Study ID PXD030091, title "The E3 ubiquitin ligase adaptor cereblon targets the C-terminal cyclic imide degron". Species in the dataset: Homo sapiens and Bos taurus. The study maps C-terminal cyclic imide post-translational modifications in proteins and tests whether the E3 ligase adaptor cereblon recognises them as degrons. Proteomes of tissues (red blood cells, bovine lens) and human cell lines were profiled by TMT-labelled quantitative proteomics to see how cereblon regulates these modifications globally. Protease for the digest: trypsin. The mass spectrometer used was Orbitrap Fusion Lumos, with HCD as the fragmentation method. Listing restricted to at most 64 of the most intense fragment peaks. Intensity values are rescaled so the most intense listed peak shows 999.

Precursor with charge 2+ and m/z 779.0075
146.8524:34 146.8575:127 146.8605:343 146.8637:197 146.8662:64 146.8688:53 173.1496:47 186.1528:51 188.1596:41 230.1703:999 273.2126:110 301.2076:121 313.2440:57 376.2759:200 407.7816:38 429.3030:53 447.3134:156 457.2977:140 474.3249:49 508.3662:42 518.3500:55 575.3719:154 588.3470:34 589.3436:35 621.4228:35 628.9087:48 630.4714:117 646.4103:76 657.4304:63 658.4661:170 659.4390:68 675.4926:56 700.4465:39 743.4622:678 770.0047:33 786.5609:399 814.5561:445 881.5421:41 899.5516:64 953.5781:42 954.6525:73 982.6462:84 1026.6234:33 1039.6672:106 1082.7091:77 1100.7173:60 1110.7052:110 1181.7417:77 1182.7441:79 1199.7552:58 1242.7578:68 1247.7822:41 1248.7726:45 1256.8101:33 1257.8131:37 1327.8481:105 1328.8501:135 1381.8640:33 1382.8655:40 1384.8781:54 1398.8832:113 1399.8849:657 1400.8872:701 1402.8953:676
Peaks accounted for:
376.28  y1
447.31  y2
518.35  y3
575.37  y4
646.41  y5
743.46  y6
814.56  b4
982.65  b6
1039.67  b7
1110.71  b8
1181.74  b9
429.30  y2-18
786.56  a4
954.65  a6
1082.71  a8
770.00  precursor-18(2+)
230.17  cleaved tag
1182.74  b9 M+1
Sequence: (+229.16)-GK(+229.16)GLPAGAAK(+229.16) [99%]
Mods: a TMT 6/10/11-plex tag on the N-terminus, a TMT 6/10/11-plex tag on K2 and a TMT 6/10/11-plex tag on K10
Molecular formula: C62[13C]12H128N15[15N]3O17
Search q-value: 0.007
Source protein: PGC-1 and ERR-induced regulator in muscle protein 1 (PERM1, A5D7L8)
Stretches of unproven order: G1-L4